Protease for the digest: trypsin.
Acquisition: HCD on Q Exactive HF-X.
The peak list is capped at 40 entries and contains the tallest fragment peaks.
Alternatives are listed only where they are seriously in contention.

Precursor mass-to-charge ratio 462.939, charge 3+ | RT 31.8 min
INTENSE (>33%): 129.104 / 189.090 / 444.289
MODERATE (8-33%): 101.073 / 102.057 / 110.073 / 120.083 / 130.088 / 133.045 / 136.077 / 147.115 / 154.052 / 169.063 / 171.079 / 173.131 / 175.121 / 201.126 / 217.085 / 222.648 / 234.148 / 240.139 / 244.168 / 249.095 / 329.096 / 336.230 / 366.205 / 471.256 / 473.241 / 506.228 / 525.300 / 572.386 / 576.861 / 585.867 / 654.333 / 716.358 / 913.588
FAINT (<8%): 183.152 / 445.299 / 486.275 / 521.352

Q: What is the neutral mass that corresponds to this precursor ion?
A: It comes to 1385.795 Da, via (m/z − 1.00728) × 3.

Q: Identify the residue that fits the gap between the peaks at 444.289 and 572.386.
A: Gap of 128.097 observed, consistent with residue mass 128.095 for lysine (K).

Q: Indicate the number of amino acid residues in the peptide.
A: Number of residues: 12.

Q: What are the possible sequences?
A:
#1 SEEKLEVKPLSK (99%)

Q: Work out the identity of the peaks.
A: {"102.057": "Imm-E", "129.104": "y1-H2O", "130.088": "y1-NH3", "147.115": "y1", "189.090": "a2", "217.085": "b2", "222.648": "y4^2", "234.148": "y2", "336.230": "y6^2", "444.289": "y4", "572.386": "y5", "576.861": "y10-H2O^2", "585.867": "y10^2", "716.358": "b6", "913.588": "y8"}

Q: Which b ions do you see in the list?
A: b2 and b6.

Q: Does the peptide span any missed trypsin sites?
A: 1, located after K4.

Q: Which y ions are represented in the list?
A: y1, y2, y4, y5, y6, y8 and y10.